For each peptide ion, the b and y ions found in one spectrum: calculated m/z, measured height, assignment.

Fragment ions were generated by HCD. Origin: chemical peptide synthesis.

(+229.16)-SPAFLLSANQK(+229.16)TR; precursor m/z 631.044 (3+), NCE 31
BEGIN PEAKS
175.12|4 [y1]
317.20|12 [b1]
473.79|1 [y6 2+]
485.29|3 [b3]
517.30|2 [y7 2+]
573.84|2 [y8 2+]
632.36|100 [b4]
703.92|2 [y10 2+]
745.44|8 [b5]
787.96|21 [y12 2+]
808.48|2 [b11 2+]
858.53|5 [b6]
859.01|5 [b12 2+]
875.53|2 [y5]
946.56|3 [y6]
1016.60|3 [b8]
1033.60|4 [y7]
1146.68|2 [y8]
1259.76|1 [y9]
END PEAKS

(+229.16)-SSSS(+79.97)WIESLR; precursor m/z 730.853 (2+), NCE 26
BEGIN PEAKS
175.12|100 [y1]
288.20|23 [y2]
317.20|32 [b1]
375.24|98 [y3]
404.23|18 [b2]
491.27|14 [b3]
504.28|46 [y4]
617.36|24 [y5]
803.44|64 [y6]
957.43|13 [b6]
1086.47|15 [b7]
END PEAKS

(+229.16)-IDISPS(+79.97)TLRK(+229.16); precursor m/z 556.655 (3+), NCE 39
BEGIN PEAKS
266.69|4 [y2 2+]
323.23|6 [y3 2+]
343.25|44 [b1]
373.76|11 [y4 2+]
376.28|67 [y1]
458.28|100 [b2]
571.37|32 [b3]
658.40|54 [b4]
755.45|13 [b5]
END PEAKS

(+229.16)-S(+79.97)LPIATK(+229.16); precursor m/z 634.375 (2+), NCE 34
BEGIN PEAKS
376.28|35 [y1]
379.75|8 [y5 2+]
397.17|63 [b1]
477.32|36 [y2]
510.25|8 [b2]
548.36|48 [y3]
661.44|9 [y4]
720.39|4 [b4]
758.50|100 [y5]
791.43|3 [b5]
871.58|22 [y6]
END PEAKS

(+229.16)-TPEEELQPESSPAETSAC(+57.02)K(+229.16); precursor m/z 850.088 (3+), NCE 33
BEGIN PEAKS
331.22|16 [b1]
376.28|29 [y1]
536.31|32 [y2]
546.78|19 [y8 2+]
557.31|6 [b3]
590.30|3 [y9 2+]
607.34|29 [y3]
686.36|16 [b4]
694.38|39 [y4]
746.86|16 [y12 2+]
795.42|48 [y5]
815.40|74 [b5]
924.47|16 [y6]
928.48|42 [b6]
995.50|10 [y7]
1056.54|100 [b7]
1092.56|52 [y8]
1179.59|6 [y9]
1266.62|6 [y10]
1282.64|3 [b9]
1369.67|6 [b10]
1456.70|6 [b11]
1492.72|10 [y12]
END PEAKS

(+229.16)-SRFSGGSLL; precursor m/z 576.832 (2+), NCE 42
BEGIN PEAKS
132.10|43 [y1]
245.19|26 [y2]
317.20|9 [b1]
354.21|8 [b4 2+]
382.72|10 [b5 2+]
411.23|29 [b6 2+]
454.74|100 [b7 2+]
473.30|10 [b2]
511.29|32 [b8 2+]
620.37|2 [b3]
764.43|6 [b5]
821.45|18 [b6]
836.46|11 [y8]
908.48|35 [b7]
1021.56|4 [b8]
END PEAKS